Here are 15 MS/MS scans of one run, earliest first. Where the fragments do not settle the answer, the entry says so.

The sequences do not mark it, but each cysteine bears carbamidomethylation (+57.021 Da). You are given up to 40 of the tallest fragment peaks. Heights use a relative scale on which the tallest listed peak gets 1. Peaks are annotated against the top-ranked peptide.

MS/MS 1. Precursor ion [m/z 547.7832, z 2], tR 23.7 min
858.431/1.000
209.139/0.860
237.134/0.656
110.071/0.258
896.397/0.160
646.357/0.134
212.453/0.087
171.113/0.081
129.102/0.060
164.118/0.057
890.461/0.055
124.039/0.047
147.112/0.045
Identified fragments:
- 646.357: y6
- 858.431: y8 +PD
- 237.134: b2 +HV
- 209.139: a2
- 110.071: H immonium
Sequence: HVPDAEISAR (confidence 0.60)

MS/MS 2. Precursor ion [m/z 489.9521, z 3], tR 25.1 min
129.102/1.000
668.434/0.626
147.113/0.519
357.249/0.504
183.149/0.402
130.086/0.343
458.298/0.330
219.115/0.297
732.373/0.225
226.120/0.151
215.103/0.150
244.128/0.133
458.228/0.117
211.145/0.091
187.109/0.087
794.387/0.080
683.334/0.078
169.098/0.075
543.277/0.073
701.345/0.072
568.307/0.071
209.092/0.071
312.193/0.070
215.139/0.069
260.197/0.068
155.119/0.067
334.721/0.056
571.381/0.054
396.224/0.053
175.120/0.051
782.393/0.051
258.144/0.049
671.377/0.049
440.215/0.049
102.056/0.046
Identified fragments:
- 147.113: y1 +K
- 260.197: y2 +I
- 357.249: y3 +P
- 458.298: y4 +T
- 571.381: y5 +L
- 668.434: y6 +P
- 334.721: y6++
- 215.103: b2 +VD
- 543.277: b5 +KAE
- 671.377: b6 +K
- 129.102: y1-H2O
- 130.086: y1-NH3
- 396.224: b4-H2O
- 187.109: a2
- 183.149: PL-CO internal
- 211.145: PL internal
- 215.139: LT internal
- 244.128: DK internal
- 258.144: EK internal
- 312.193: PLT internal
- 458.228: AEKE internal
- 102.056: E immonium
Sequence: VDKAEKEPLTPIK (confidence 0.99)
Intensity explained: 79%
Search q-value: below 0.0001
Order taken from the database: V1-D2, K3-E5

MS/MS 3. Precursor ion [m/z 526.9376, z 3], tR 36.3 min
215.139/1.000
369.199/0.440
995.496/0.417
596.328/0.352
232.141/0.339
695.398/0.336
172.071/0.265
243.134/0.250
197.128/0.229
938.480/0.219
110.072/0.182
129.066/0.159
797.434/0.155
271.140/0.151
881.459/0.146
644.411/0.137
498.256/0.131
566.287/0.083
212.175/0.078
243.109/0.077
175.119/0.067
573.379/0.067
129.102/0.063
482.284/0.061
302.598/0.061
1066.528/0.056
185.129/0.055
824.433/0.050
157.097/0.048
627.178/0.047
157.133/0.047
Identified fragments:
- 175.119: y1 +R
- 232.141: y2 +G
- 369.199: y3 +H
- 482.284: y4 +I
- 596.328: y5 +N
- 172.071: GGG internal
- 243.109: GNA internal
- 271.140: VGN internal
- 110.072: H immonium
Sequence: DIVGNAGGGELNIHGR (confidence 0.90)
Intensity explained: 34%
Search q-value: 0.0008
Order taken from the database: D1-L11

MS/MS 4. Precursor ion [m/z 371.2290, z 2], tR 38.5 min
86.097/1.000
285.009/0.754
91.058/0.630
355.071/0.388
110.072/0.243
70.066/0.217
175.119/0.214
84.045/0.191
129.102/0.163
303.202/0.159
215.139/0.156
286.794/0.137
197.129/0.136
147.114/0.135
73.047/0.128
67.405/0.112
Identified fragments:
- 147.114: y1 +K
- 303.202: y3 +VG
- 129.102: y1-H2O
- 215.139: a2
- 70.066: P immonium
- 84.045: E-H2O immonium
- 86.097: L/I immonium
Sequence: ELPVVGK (confidence 0.75)

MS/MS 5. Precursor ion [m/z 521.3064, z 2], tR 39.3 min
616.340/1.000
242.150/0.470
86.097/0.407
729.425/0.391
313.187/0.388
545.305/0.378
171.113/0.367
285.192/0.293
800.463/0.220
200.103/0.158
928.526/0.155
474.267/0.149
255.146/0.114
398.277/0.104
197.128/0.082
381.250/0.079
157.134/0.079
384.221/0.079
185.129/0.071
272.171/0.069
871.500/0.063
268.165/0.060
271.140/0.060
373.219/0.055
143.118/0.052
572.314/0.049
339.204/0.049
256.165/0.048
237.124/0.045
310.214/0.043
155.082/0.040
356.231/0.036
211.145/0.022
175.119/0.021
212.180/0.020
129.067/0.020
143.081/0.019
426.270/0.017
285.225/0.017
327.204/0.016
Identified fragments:
- 175.119: y1 +R
- 272.171: y2 +P
- 373.219: y3 +T
- 474.267: y4 +T
- 545.305: y5 +A
- 616.340: y6 +A
- 729.425: y7 +I
- 800.463: y8 +A
- 871.500: y9 +A
- 928.526: y10 +G
- 171.113: b2 +LG
- 242.150: b3 +A
- 313.187: b4 +A
- 426.270: b5 +I
- 255.146: y2-NH3
- 143.118: a2
- 285.192: a4
- 398.277: a5
- 129.067: GA internal
- 143.081: AA internal
- 157.134: AI-CO internal
- 185.129: AI internal
- 200.103: GAA internal
- 256.165: AAI internal
- 327.204: AAIA internal
- 86.097: L/I immonium
Sequence: LGAAIAATTPR (confidence 0.99)
Intensity explained: 88%
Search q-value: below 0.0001
Order taken from the database: none

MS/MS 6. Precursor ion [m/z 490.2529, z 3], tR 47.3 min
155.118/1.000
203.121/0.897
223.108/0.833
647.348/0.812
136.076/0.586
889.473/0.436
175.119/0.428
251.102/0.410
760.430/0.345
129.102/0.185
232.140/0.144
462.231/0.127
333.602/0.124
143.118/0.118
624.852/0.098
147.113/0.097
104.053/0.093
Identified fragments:
- 175.119: y1 +R
- 232.140: y2 +G
- 462.231: y4 +TE
- 647.348: y6 +GK
- 760.430: y7 +L
- 889.473: y8 +E
- 223.108: y4-NH3++
- 203.121: a2
- 251.102: SY internal
- 104.053: M immonium
- 136.076: Y immonium
Sequence: VMSYVELGKTEGR (confidence 0.99)
Intensity explained: 76%
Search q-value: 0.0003
Order taken from the database: V1-V5, G8-K9, T10-E11

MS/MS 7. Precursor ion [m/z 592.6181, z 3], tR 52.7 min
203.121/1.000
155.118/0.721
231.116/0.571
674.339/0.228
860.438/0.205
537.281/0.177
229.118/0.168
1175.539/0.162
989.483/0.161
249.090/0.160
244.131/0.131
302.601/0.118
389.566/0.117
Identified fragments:
- 537.281: y5
- 674.339: y6 +H
- 860.438: y8 +SV
- 989.483: y9 +E
- 1175.539: y11 +DA
- 231.116: b2 +VM
- 203.121: a2
- 229.118: VE internal
Sequence: VMVEAADAESVHAYAGR (confidence 0.90)
Intensity explained: 68%
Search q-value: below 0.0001
Order taken from the database: V1-M2, V3-A6, D7-A8, S10-V11, A13-R17

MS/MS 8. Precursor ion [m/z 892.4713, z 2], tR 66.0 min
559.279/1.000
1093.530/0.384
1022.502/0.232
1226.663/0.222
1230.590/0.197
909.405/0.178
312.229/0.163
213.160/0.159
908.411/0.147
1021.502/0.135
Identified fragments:
- 559.279: y5
- 908.411: y8 +FSD
- 1021.502: y9 +I
- 213.160: b2 +VI
- 312.229: b3 +V
Sequence: VIVAATHAIFSDPASER (confidence 0.90)
Intensity explained: 57%
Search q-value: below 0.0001
Order taken from the database: V1-I2, A4-A8, F10-D12, P13-R17

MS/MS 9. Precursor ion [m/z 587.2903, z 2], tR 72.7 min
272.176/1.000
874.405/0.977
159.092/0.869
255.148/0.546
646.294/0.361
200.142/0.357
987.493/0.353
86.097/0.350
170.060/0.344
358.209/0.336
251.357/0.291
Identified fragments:
- 358.209: y4
- 646.294: y7 +CAG
- 874.405: y9 +DL
- 987.493: y10 +L
- 272.176: a2
- 86.097: L/I immonium
- 159.092: W immonium
Sequence: WLDLCAGPGGK (confidence 0.90)
Intensity explained: 73%
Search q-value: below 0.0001
Order taken from the database: D3-L4, C5-G7, P8-K11

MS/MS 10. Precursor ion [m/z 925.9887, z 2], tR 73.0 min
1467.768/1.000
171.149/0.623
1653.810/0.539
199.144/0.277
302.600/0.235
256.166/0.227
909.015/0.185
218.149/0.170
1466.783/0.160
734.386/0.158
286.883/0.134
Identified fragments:
- 218.149: y2 +AK
- 1466.783: y13
- 199.144: b2 +VV
- 256.166: b3 +G
- 171.149: a2
Sequence: VVGEPFSEERYGIGLAK (confidence 0.90)
Intensity explained: 39%
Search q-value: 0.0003
Order taken from the database: P5-L15, A16-K17

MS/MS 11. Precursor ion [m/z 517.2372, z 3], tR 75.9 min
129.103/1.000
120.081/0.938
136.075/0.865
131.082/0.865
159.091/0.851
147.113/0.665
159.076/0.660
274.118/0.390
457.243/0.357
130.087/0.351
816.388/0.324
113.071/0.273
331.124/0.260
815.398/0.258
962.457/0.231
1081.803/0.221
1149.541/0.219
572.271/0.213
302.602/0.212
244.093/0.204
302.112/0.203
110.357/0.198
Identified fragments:
- 147.113: y1 +K
- 457.243: y3 +FY
- 572.271: y4 +D
- 815.398: y6 +DK
- 962.457: y7 +F
- 159.076: b2 +AS
- 129.103: y1-H2O
- 130.087: y1-NH3
- 131.082: a2
- 244.093: QD internal
- 274.118: DW-CO internal
- 302.112: DW internal
- 331.124: SQD internal
- 120.081: F immonium
- 136.075: Y immonium
- 159.091: W immonium
Sequence: ASQDWFDKDFYK (confidence 0.99)
Intensity explained: 85%
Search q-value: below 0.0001
Order taken from the database: A1-S2, Q3-W5, D7-K8, F10-Y11

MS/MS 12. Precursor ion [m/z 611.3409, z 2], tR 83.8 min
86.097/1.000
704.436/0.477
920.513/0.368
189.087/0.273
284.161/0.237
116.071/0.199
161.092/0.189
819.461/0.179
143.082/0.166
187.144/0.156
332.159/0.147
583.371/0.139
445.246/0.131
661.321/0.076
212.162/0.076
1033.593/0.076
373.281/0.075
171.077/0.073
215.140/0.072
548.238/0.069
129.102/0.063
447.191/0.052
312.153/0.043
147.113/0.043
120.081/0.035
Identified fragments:
- 147.113: y1 +K
- 373.281: y3 +LL
- 704.436: y6 +PYA
- 819.461: y7 +D
- 920.513: y8 +T
- 1033.593: y9 +I
- 189.087: b2 +ST
- 129.102: y1-H2O
- 171.077: b2-H2O
- 284.161: b3-H2O
- 161.092: a2
- 187.144: TI-CO internal
- 215.140: TI internal
- 332.159: PYA internal
- 445.246: PYAL internal
- 447.191: DPYA internal
- 86.097: L/I immonium
Sequence: STITDPYALLK (confidence 0.99)
Intensity explained: 82%
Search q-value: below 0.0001
Order taken from the database: S1-T2, P6-A8

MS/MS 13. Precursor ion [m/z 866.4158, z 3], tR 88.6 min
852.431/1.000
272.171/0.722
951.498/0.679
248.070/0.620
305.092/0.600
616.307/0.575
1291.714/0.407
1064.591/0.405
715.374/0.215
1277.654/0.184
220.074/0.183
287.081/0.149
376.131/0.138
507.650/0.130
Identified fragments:
- 272.171: y2 +PR
- 616.307: y5 +SQE
- 715.374: y6 +V
- 852.431: y7 +H
- 951.498: y8 +V
- 1064.591: y9 +L
- 1291.714: y11 +NL
- 248.070: b2 +CS
- 305.092: b3 +G
- 376.131: b4 +A
- 287.081: b3-H2O
- 220.074: a2
Sequence: CSGADSEGTLNDVNLLVHVSQEPR (confidence 0.90)
Intensity explained: 95%
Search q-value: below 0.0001
Order taken from the database: C1-S2, D5-V13, N14-L15, S20-E22, P23-R24

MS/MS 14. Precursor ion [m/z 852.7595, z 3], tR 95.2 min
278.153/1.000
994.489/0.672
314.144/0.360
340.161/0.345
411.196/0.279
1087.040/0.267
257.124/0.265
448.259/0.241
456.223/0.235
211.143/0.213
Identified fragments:
- 278.153: y2 +MK
- 448.259: y4 +AV
- 994.489: y18++
- 257.124: b4
- 456.223: b6 +QA
- 211.143: LP internal
- 314.144: AGGQ internal
Sequence: AAGGQALPIVGDVRDDDDITEAVMK (confidence 0.60)

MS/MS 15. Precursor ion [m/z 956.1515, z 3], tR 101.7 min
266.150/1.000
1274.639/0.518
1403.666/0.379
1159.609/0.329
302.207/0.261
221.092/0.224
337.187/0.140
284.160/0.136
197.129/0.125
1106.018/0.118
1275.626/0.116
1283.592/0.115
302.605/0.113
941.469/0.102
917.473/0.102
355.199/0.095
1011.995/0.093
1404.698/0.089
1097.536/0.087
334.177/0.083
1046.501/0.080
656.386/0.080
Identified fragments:
- 302.207: y3 +IGL
- 656.386: y7
- 221.092: b2 +GY
- 334.177: b3 +I
- 917.473: b8
- 1159.609: b10 +EL
- 1274.639: b11 +D
- 1403.666: b12 +E
- 1011.995: b18++
- 1106.018: b20++ +ST
- 1046.501: b19-H2O++
- 197.129: PV internal
- 266.150: PVS-H2O internal
- 284.160: PVS internal
- 355.199: PVSA internal
Sequence: GYIEGQLRELDEKSTSTDSTPVSAIGL (confidence 0.90)
Intensity explained: 83%
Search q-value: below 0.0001
Order taken from the database: G1-Y2, E4-R8, E9-L10, K13-D18, S19-T20, P21-A24, I25-L27

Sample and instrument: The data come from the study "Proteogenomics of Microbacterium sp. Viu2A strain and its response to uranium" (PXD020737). The sample derives from Microbacterium sp. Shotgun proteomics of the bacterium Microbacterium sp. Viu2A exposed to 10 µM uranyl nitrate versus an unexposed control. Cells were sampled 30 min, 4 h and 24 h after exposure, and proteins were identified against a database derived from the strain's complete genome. Conditions of this sample: strain: Viu2A. The sample was digested using trypsin. Data were collected on Q Exactive HF.